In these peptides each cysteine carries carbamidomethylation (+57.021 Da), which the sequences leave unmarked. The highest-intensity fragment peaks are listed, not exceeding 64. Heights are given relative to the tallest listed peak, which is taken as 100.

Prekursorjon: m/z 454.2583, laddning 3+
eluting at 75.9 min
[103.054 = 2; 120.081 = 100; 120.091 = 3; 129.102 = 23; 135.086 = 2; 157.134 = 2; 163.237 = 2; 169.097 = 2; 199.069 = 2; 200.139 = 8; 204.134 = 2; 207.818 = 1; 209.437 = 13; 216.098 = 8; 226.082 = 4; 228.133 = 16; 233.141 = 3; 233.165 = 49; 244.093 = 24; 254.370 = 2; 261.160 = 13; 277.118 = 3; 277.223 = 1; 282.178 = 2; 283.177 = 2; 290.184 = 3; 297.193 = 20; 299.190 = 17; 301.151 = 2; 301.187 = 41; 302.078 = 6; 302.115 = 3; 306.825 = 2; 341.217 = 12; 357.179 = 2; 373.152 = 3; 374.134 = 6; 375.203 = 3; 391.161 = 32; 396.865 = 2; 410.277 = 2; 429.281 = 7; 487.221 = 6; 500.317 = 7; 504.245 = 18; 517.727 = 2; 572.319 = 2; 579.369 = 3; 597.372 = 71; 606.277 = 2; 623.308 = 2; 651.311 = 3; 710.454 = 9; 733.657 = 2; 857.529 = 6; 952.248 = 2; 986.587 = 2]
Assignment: FLNEFLPAKPGK
Confidence: 0.99
Alternative assignments: none close
Molecular formula: C66H101N15O16; Calculated monoisotopic mass: 1359.7551 Da; Share of listed intensity explained: 85%; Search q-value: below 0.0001; Species: Liquorilactobacillus hordei; Observed mass: 1359.753 Da; Order not fixed by the main ion series: F1-L2, G11-K12
Ion assignments: {"120.081": "immonium F", "597.372": "y6", "233.165": "a2", "301.187": "y3", "391.161": "internal-NEF", "244.093": "internal-NE", "129.102": "y1-18", "297.193": "internal-PAK", "504.245": "b4", "299.190": "y6^2", "228.133": "internal-LN", "261.160": "b2", "710.454": "y7", "200.139": "internal-AK", "216.098": "internal-NE-28", "500.317": "y5", "429.281": "y4", "487.221": "b4-17", "857.529": "y8", "226.082": "internal-NE-18", "375.203": "b3", "277.118": "internal-EF", "373.152": "internal-NEF-18", "651.311": "b5", "169.097": "internal-PA", "357.179": "internal-LNE", "283.177": "y3-18", "204.134": "y2", "410.277": "internal-LPAK"}

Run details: Conditions of this sample: organism: Liquorilactobacillus hordei; strain: TMW 1.1822; material: whole culture cells; treatment: none (single culture); time: 10 hour; medium: water kefir medium. Peptides were generated by digestion with trypsin. MS2 spectra: HCD, acquired on Q Exactive HF.